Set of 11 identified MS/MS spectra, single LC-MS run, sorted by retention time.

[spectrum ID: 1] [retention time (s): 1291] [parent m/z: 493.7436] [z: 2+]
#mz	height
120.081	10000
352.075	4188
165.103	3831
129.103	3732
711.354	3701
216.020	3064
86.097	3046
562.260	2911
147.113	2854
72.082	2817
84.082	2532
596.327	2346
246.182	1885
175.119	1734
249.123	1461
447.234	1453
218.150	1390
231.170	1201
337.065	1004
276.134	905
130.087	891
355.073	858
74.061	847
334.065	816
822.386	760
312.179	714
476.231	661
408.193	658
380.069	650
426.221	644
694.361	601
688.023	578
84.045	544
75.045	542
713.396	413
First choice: FQDGLNHR, 0.98
Backbone bonds with an ion: 5 of 7; Protein match: ribose-phosphate diphosphokinase (PF3D7_1325100, Q8IE67); Residues the ladder does not order: F1-Q2, G4-L5
Peak identities:
84.05 imm. Q-NH3
86.10 imm. L/I
120.08 imm. F
175.12 y1
276.13 b2
312.18 y2
426.22 y3
596.33 y5
711.35 y6
822.39 y7-NH3

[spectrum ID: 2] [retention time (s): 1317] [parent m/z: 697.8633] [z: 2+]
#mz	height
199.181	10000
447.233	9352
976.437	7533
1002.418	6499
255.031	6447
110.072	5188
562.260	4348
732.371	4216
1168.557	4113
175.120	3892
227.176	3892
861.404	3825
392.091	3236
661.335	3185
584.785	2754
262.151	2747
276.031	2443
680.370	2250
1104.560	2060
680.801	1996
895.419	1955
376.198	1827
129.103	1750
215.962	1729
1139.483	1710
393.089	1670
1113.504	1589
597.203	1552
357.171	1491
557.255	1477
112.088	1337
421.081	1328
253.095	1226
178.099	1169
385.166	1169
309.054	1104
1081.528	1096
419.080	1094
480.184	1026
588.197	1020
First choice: IISSVEQKEM(+15.99)SK, 0.90
Backbone bonds with an ion: 3 of 11; Protein match: 14-3-3 protein I (14-3-3I, C0H4V6); Residues the ladder does not order: S4-V5, E6-K12
Peak identities:
129.10 y1-H2O
199.18 a2
227.18 b2
584.79 y10++
895.42 y7
1081.53 y9
1104.56 y10-CH4SO
1168.56 y10

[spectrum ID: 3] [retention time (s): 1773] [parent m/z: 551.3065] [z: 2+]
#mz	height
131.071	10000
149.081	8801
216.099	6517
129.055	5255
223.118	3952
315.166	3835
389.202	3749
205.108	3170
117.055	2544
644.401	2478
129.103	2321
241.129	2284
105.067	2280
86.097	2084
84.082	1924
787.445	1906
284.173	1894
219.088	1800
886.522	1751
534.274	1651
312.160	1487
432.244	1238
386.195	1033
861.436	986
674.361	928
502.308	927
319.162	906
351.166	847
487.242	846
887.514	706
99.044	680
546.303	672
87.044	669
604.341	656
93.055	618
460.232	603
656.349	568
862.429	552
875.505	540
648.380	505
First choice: SQVLQYVHK, 0.99
Backbone bonds with an ion: 5 of 8; Protein match: DNA replication licensing factor MCM2 (PF3D7_1417800, Q8ILR7); Residues the ladder does not order: S1-Q2, Y6-V7, H8-K9
Peak identities:
84.08 imm. K-NH3
86.10 imm. L/I
129.10 y1-H2O
216.10 b2
284.17 y2
315.17 b3
546.30 y4
674.36 y5
787.45 y6
886.52 y7

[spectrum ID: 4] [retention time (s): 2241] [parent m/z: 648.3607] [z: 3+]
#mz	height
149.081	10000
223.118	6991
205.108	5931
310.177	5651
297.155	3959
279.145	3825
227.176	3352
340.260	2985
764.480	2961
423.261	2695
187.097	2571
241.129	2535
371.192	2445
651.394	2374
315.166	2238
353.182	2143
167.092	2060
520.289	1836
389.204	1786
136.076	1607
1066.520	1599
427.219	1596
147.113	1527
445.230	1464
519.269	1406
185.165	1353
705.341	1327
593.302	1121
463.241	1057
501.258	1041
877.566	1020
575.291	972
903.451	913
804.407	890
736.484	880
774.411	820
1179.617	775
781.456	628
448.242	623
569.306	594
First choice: IRNGPLIIYENDNGVKK, 0.90
Backbone bonds with an ion: 6 of 16; Protein match: Large ribosomal subunit protein uL4 (PF3D7_0507100, Q8I431); Residues the ladder does not order: I1-L6, N11-K16
Peak identities:
136.08 imm. Y
147.11 y1
651.39 b6
736.48 a7
764.48 b7
774.41 y7
877.57 b8
903.45 y8
1066.52 y9
1179.62 y10

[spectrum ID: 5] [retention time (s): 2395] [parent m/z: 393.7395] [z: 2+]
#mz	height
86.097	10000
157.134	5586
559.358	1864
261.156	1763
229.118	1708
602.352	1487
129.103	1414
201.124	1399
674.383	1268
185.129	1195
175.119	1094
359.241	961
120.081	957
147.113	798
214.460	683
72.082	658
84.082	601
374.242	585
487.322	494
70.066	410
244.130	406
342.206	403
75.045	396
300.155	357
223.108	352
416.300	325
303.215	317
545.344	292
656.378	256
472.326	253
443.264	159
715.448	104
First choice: AIDLLNK, 0.99
Backbone bonds with an ion: 5 of 6; Protein match: Heat shock protein 101 (PF3D7_1116800, Q8IIJ8); Residues the ladder does not order: A1-I2
Peak identities:
84.08 imm. K-NH3
86.10 imm. L/I
129.10 y1-H2O
147.11 y1
157.13 a2
185.13 b2
244.13 y2-NH3
261.16 y2
300.16 b3
374.24 y3
487.32 y4
602.35 y5
Likely also present: LDSILAR (2+), giving y1 175.12, b2 229.12, y3 359.24, y4 472.33, y5 559.36, y6 674.38

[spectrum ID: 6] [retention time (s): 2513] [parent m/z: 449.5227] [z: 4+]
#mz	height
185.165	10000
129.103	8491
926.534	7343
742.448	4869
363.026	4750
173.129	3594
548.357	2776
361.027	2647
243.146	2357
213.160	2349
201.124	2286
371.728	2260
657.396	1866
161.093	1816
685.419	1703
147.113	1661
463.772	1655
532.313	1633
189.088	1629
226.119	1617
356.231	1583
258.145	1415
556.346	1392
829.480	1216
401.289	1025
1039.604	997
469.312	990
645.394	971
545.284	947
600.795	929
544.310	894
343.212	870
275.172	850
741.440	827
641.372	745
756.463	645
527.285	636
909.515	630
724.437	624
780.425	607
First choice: IVTSLNKIPSPLKEQK, 0.99
Backbone bonds with an ion: 10 of 15; Protein match: Uncharacterized protein (PF3D7_0210900, O96191); Residues the ladder does not order: I1-V2, S4-K7, K13-E14
Peak identities:
129.10 y1-H2O
147.11 y1
161.09 internal TS-CO
173.13 internal VT-CO
185.17 a2
189.09 internal TS
201.12 internal VT
213.16 b2
243.15 internal NK
258.15 y2-NH3
275.17 y2
356.23 internal LNK
371.73 y6++
463.77 y8++
469.31 internal LNKI
532.31 y4
645.39 y5
724.44 y6-H2O
741.44 y13++
742.45 y6
756.46 b7
829.48 y7
909.52 y8-NH3
926.53 y8

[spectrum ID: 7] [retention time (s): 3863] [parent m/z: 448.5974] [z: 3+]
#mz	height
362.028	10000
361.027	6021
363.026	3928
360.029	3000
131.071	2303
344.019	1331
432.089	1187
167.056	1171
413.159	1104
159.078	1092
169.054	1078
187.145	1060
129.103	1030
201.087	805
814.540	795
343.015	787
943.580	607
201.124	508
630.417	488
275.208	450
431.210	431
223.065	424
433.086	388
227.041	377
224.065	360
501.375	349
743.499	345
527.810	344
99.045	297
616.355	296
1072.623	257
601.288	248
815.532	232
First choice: LSAEEALEILKK, 0.90
Backbone bonds with an ion: 8 of 11; Protein match: DNA-directed RNA polymerase subunit (PF3D7_0318200, O77375); Residues the ladder does not order: L1-S2
Peak identities:
129.10 y1-H2O
201.12 b2
275.21 y2
501.38 y4
527.81 y9-H2O++
601.29 b6
630.42 y5
743.50 y6
814.54 y7
943.58 y8
1072.62 y9

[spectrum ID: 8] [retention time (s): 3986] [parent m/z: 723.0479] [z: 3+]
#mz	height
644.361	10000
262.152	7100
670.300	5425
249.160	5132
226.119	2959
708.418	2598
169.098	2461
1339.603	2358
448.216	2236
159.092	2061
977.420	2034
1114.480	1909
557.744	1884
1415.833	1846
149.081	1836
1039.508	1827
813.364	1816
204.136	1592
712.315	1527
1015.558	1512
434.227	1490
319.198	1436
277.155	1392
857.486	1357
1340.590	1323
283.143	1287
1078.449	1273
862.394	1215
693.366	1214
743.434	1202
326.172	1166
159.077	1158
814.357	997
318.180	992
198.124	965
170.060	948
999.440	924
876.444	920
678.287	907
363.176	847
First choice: YINDKLYELGTNVPLDATK, 0.90
Backbone bonds with an ion: 8 of 18; Protein match: Dynamin-like protein (PF3D7_1145400, Q8IHR4); Residues the ladder does not order: Y1-I2, N3-E8, G10-T11, P14-L15, A17-K19
Peak identities:
249.16 a2
277.16 b2
319.20 y3
326.17 internal PLD
434.23 y4
644.36 y6
743.43 y7
857.49 y8
1015.56 y10
1039.51 b8

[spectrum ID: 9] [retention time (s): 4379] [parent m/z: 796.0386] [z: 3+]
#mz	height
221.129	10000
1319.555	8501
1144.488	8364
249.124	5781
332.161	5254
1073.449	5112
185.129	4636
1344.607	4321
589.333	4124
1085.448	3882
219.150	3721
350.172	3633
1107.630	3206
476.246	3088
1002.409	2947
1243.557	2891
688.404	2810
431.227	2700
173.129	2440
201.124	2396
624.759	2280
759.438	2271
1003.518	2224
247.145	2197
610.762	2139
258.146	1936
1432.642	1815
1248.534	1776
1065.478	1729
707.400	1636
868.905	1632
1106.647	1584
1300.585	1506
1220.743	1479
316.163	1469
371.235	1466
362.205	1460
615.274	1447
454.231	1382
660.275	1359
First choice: FVSIDTSQNEDFDEAVLNTNK, 0.90
Backbone bonds with an ion: 7 of 20; Protein match: Heat shock protein 90, putative (PF3D7_1118200, Q8III6); Residues the ladder does not order: F1-V2, S3-F12, D13-E14, T19-K21
Peak identities:
219.15 a2
247.15 b2
316.16 b3-H2O
362.21 y3
476.25 y4
589.33 y5
688.40 y6
759.44 y7
1003.52 y9

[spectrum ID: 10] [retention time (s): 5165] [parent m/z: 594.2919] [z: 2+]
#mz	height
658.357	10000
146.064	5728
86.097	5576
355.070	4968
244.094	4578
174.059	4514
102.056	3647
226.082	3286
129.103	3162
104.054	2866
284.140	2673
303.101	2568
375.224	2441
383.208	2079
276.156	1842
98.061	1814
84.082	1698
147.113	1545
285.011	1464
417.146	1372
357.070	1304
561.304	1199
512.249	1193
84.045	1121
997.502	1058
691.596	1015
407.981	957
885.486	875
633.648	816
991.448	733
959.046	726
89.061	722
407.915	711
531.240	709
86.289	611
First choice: (+42.01)-MENIPWVEK, 0.99
Backbone bonds with an ion: 8 of 8; Protein match: Replication factor C subunit 2, putative (PF3D7_0218000, O96260); Residues the ladder does not order: none
Peak identities:
84.05 imm. E-H2O
84.08 imm. K-NH3
86.10 imm. L/I
102.06 imm. E
104.05 imm. M
129.10 y1-H2O
146.06 a1
147.11 y1
174.06 b1
226.08 internal EN-H2O
244.09 internal EN
276.16 y2
284.14 internal PW
303.10 b2
375.22 y3
383.21 internal PWV
417.15 b3
512.25 internal PWVE
561.30 y4
658.36 y5
885.49 y7
997.50 y8-NH3

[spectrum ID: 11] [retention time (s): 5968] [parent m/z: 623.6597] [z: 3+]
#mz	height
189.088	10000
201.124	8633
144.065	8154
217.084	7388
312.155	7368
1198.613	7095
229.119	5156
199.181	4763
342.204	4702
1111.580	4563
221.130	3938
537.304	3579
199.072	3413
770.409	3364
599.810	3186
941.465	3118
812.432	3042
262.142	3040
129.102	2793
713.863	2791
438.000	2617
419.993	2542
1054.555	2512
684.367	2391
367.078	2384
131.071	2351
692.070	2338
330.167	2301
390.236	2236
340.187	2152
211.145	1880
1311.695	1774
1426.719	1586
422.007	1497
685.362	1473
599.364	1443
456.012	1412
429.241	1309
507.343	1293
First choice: DTILDISGLEQFFKDK, 0.99
Backbone bonds with an ion: 13 of 15; Protein match: Large ribosomal subunit protein eL22 (PF3D7_0821700, Q8IB51); Residues the ladder does not order: D1-T2, D15-K16
Peak identities:
129.10 y1-H2O
189.09 a2
199.07 b2-H2O
201.12 internal IS
217.08 b2
229.12 internal LD
262.14 y2
312.16 b3-H2O
330.17 b3
342.20 internal ILD
390.24 y3
537.30 y4
599.81 y10++
684.37 y5
713.86 y12++
770.41 y13++
812.43 y6
941.47 y7
1054.56 y8
1111.58 y9
1198.61 y10
1311.70 y11
1426.72 y12

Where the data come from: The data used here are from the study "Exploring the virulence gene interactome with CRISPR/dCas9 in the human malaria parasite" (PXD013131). The sample material stems from Plasmodium falciparum 3D7. Experimental condition: strain: 3D7. Protein digestion was performed with trypsin. Tandem mass spectra were obtained on Q Exactive HF-X by means of HCD fragmentation.